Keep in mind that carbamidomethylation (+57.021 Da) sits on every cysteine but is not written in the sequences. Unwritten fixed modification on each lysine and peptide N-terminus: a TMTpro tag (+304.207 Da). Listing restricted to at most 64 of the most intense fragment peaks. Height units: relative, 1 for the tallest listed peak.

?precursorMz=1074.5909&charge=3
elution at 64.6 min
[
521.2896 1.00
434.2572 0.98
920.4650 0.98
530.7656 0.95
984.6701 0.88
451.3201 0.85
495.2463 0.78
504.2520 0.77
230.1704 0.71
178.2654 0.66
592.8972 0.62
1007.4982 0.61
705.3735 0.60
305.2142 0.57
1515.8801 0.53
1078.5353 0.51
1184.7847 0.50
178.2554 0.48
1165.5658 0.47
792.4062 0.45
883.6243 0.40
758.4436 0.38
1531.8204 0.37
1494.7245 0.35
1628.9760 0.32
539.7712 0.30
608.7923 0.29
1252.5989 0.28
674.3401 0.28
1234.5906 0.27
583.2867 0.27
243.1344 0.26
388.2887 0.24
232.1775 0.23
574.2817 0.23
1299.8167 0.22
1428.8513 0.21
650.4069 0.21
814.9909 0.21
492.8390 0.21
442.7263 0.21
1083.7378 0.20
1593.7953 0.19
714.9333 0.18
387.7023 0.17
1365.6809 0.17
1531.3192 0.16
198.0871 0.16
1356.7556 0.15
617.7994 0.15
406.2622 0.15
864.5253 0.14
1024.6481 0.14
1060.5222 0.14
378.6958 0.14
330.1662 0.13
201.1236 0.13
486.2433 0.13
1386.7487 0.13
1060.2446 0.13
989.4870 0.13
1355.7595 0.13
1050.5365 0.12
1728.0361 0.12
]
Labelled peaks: 451.3201 = y1 +K, 883.6243 = y2 +K, 984.6701 = y3 +T, 492.8390 = y3(2+), 1083.7378 = y4 +V, 1184.7847 = y5 +T, 592.8972 = y5(2+), 1299.8167 = y6 +D, 650.4069 = y6(2+), 1428.8513 = y7 +E, 714.9333 = y7(2+), 1515.8801 = y8 +S, 758.4436 = y8(2+), 1628.9760 = y9 +L, 814.9909 = y9(2+), 1728.0361 = y10 +V, 864.5253 = y10(2+), 434.2572 = b1 +E, 521.2896 = b2 +S, 705.3735 = b4 +PS, 792.4062 = b5 +S, 920.4650 = b6 +Q, 1007.4982 = b7 +S, 1078.5353 = b8 +A, 1165.5658 = b9 +S, 1252.5989 = b10 +S, 1365.6809 = b11 +L, 1494.7245 = b12 +E, 1593.7953 = b13 +V, 989.4870 = b7-H2O, 1060.5222 = b8-H2O, 1234.5906 = b10-H2O, 406.2622 = a1, 1050.5365 = a8, 201.1236 = SL internal, 243.1344 = LE internal, 330.1662 = SLE internal, 305.2142 = tag ion
Putative IDs: {"ESPSSQSASSLEVLSEDTVTKK": "99%"}
Mods: only the fixed ones
Calculated mass: 3220.7496 Da
Error: +0.4 ppm
Matched intensity: 64%
Bond coverage: 20 of 21
Precursor neutral mass: 3220.751 Da

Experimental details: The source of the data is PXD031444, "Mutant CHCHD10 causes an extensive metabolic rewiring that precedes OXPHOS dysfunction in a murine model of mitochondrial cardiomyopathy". The material is from Mus musculus. Sample details: material: heart. Enzyme: trypsin. Spectra were acquired by HCD fragmentation; the instrument was Orbitrap Fusion Lumos.